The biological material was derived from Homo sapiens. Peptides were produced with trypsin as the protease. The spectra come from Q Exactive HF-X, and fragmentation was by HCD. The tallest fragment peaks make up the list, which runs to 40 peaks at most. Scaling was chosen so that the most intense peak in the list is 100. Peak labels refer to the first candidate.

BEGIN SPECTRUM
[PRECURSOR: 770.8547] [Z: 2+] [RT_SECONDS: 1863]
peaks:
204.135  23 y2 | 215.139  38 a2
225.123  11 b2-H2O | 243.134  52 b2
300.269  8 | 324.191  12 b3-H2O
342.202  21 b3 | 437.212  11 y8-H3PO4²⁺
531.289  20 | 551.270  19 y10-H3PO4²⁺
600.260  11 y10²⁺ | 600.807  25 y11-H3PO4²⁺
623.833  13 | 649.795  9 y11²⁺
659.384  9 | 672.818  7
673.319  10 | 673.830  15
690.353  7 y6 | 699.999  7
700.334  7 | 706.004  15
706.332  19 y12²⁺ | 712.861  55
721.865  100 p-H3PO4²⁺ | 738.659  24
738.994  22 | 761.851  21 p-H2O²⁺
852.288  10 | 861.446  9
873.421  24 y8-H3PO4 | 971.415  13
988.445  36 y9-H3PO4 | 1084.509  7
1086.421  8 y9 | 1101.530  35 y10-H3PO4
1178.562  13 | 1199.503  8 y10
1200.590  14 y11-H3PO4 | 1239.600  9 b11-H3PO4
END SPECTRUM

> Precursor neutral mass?
Result 1539.695 Da; calc: (m/z − 1.00728) × 2.

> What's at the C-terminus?
Residue: lysine (K).

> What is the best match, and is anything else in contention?
ELVLDNS[Phospho]RSNEGK [0.95]

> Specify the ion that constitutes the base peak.
Ion: p-H3PO4²⁺. m/z: 721.865. Corresponds to the whole peptide after loss of phosphoric acid.

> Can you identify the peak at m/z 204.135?
mz=204.135; ion=y2; description=the last 2 residues (GK), charge 1+

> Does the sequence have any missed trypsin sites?
missed=1; after R8.